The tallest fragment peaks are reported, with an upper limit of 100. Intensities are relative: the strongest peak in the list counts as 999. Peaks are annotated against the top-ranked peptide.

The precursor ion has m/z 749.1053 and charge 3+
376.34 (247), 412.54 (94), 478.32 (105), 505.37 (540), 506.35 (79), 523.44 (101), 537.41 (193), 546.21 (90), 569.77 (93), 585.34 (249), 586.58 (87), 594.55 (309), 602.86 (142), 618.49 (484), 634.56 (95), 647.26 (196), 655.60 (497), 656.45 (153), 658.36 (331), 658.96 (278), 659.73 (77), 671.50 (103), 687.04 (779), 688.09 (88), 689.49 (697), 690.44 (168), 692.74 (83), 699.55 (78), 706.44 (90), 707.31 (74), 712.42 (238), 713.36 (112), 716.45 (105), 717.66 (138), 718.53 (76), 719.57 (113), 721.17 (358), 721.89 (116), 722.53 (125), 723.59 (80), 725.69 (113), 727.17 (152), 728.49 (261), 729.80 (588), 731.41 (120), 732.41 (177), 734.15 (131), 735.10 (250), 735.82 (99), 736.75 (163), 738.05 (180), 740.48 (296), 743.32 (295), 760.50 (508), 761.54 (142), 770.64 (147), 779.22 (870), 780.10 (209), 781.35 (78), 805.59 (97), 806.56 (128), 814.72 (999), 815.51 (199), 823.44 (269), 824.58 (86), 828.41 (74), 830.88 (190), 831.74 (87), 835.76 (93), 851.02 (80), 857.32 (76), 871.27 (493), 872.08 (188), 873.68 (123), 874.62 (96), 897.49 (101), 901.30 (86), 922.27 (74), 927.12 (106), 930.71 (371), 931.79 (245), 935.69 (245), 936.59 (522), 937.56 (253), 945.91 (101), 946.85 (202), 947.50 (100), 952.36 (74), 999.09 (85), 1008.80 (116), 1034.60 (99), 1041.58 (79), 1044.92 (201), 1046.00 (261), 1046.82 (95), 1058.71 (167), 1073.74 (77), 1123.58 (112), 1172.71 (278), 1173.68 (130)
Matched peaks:
376.34,y1 +K(+229.16)
505.37,y2 +E
618.49,y3 +I
689.49,y4 +A
760.50,y5 +A
873.68,y6 +L
930.71,y7 +G
1058.71,y8 +Q
1172.71,y9 +N
655.60,y10²⁺ +H
952.36,y15²⁺
823.44,b5
936.59,b6 +I
1073.74,b7 +H
594.55,b8²⁺ +N
658.36,b9²⁺ +Q
687.04,b10²⁺ +G
779.22,b12²⁺ +LA
814.72,b13²⁺ +A
871.27,b14²⁺ +I
935.69,b15²⁺ +E
671.50,y4-H2O
1041.58,y8-NH3
585.34,b3 or b8-H2O²⁺
506.35,y2+i
690.44,y4+i
761.54,y5+i
824.58,b5+i
931.79,y7+i
937.56,b6+i
1173.68,y9+i
Hits: {"(+229.16)-LLETHIHNQGLAAIEK(+229.16)": 0.99}
Theoretical neutral mass: 2244.2996 Da | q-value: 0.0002 | Protein: Cullin-1 (CUL1, Q13616) | Residues: 339-354 | Protein's organism: Homo sapiens | Measured neutral mass: 2244.294 Da | Residues the ladder does not order: L2-H5

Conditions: The specimen is from Homo sapiens. The digesting enzyme was trypsin. Spectra from Orbitrap Fusion Lumos, fragmentation method CID. Fragments were measured at unit resolution, so match them within 0.5 m/z.